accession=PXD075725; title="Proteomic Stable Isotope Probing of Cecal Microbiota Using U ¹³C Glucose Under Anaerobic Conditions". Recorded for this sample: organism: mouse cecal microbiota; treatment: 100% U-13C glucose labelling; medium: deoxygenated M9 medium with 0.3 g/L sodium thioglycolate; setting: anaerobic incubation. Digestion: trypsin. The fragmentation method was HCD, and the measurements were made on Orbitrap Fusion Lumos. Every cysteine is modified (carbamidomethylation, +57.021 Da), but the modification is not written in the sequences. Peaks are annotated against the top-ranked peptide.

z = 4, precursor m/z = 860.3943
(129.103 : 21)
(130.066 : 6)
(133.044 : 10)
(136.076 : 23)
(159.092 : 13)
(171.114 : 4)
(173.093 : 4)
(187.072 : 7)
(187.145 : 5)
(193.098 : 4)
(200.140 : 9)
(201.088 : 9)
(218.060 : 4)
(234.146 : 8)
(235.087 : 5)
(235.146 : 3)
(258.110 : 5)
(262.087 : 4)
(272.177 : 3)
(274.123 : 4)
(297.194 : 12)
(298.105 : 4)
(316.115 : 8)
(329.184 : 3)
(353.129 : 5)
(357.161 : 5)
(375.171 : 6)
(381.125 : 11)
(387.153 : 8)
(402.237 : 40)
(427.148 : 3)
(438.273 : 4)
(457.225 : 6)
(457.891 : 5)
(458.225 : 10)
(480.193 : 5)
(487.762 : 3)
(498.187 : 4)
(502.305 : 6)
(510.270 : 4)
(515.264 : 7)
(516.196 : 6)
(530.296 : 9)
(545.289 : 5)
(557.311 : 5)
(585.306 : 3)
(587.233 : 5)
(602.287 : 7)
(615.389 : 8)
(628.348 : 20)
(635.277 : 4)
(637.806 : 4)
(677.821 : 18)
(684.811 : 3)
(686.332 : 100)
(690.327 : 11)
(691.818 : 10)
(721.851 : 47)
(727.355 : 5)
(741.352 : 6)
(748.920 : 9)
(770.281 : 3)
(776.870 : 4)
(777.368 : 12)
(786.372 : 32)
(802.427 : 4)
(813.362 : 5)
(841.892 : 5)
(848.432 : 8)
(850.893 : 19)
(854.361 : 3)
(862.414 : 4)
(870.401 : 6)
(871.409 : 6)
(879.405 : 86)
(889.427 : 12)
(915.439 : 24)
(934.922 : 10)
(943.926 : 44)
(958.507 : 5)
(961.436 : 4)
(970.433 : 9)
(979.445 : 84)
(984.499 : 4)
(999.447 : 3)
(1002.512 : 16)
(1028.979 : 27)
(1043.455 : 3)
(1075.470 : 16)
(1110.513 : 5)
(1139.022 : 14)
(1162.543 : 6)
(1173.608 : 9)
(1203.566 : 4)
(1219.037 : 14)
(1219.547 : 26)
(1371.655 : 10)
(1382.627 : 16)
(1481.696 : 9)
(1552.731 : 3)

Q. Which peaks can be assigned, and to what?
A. 234.146 is y2; 402.237 is y4; 530.296 is y6; 690.327 is y7; 915.439 is y9; 458.225 is y9²⁺; 1075.470 is y10; 1203.566 is y11; 602.287 is y11²⁺; 637.806 is y12²⁺; 1371.655 is y13; 686.332 is y13²⁺; 457.891 is y13³⁺; 721.851 is y14²⁺; 786.372 is y15²⁺; 850.893 is y16²⁺; 879.405 is y17²⁺; 943.926 is y18²⁺; 979.445 is y19²⁺; 1028.979 is y20²⁺; 1110.513 is y21²⁺; 1139.022 is y22²⁺; 1219.037 is y23²⁺; 200.140 is b2; 329.184 is b3; 515.264 is b4; 628.348 is b5; 889.427 is b7; 1002.512 is b8; 1162.543 is b9; 1382.627 is b11; 691.818 is b11²⁺; 1481.696 is b12; 741.352 is b12²⁺; 1552.731 is b13; 776.870 is b13²⁺; 970.433 is b25³⁺; 129.103 is y1-H2O; 677.821 is y13-NH3²⁺; 777.368 is y15-H2O²⁺; 841.892 is y16-H2O²⁺; 870.401 is y17-H2O²⁺; 934.922 is y18-H2O²⁺; 871.409 is b7-H2O; 984.499 is b8-H2O; 171.114 is internal VA; 173.093 is internal AE-CO; 187.072 is internal EG; 201.088 is internal AE; 218.060 is internal CG; 258.110 is internal AEG; 262.087 is internal CT; 274.123 is internal IC; 297.194 is internal PAK; 298.105 is internal EGE-H2O; 316.115 is internal EGE; 357.161 is internal ICT-H2O; 375.171 is internal ICT; 381.125 is internal CGY; 387.153 is internal AEGE; 457.225 is internal PAKC; 480.193 is internal CGYV; 557.311 is internal KEWI; 133.044 is immonium C(cam); 136.076 is immonium Y; 159.092 is immonium W; 1219.547 is y23²⁺ M+1

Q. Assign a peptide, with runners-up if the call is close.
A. AKEWICTICGYVAEGEEAPAKCPQCGAPASK
Chance of being right: 0.99

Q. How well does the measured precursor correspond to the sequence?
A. The calculated m/z comes out at 860.3951, for an error of -0.9 ppm.

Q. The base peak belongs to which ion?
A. m/z: 686.332 | Ion: y13²⁺ | Description: the last 13 residues (PAKCPQCGAPASK), charge 2+

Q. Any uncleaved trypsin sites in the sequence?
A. Cleavage did not occur after K2 and K21; the total is 2.

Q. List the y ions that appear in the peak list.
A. y2, y4, y6, y7, y9, y10, y11, y12, y13, y14, y15, y16, y17, y18, y19, y20, y21, y22 and y23.